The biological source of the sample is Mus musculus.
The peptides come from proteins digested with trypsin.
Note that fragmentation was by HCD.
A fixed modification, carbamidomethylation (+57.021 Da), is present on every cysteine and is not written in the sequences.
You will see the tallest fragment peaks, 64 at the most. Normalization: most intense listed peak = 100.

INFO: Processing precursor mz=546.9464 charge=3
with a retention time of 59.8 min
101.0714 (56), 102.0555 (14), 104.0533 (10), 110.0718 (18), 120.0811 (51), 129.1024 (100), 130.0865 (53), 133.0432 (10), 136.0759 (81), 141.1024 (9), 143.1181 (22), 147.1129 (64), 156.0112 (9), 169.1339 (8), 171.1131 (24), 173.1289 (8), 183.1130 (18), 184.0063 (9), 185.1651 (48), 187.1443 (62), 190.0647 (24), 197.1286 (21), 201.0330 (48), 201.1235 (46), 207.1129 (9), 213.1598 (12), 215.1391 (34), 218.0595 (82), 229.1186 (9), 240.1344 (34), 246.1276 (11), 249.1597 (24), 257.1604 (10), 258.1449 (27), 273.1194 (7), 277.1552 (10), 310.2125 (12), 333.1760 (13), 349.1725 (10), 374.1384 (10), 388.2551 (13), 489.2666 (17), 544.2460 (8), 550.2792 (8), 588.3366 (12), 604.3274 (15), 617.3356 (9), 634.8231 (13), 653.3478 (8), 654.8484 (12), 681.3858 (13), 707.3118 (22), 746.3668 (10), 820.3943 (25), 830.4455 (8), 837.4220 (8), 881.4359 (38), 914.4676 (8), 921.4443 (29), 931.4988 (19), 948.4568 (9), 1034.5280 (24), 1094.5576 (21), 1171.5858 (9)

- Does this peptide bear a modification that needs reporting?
  The answer is no.

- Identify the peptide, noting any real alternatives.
  GCLTLYTGRGGDLQK
Estimated confidence: confident, 99%
Runners-up: -

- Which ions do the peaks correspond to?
  Imm-Q	101.0714
y1-H2O	129.1024
y1-NH3	130.0865
Imm-C(cam)	133.0432
Imm-Y	136.0759
y1	147.1129
a2	190.0647
b2	218.0595
y2-H2O	257.1604
y2-NH3	258.1449
y3	388.2551
y11(2+)	604.3274
y12(2+)	654.8484
y8	830.4455
y9-NH3	914.4676
y9	931.4988
y10	1094.5576

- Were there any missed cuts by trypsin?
  No cut occurred after R9, so the count is 1.

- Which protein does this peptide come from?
  SOSS complex subunit B1 (Nabp2, Q8R2Y9), residues 80 to 94.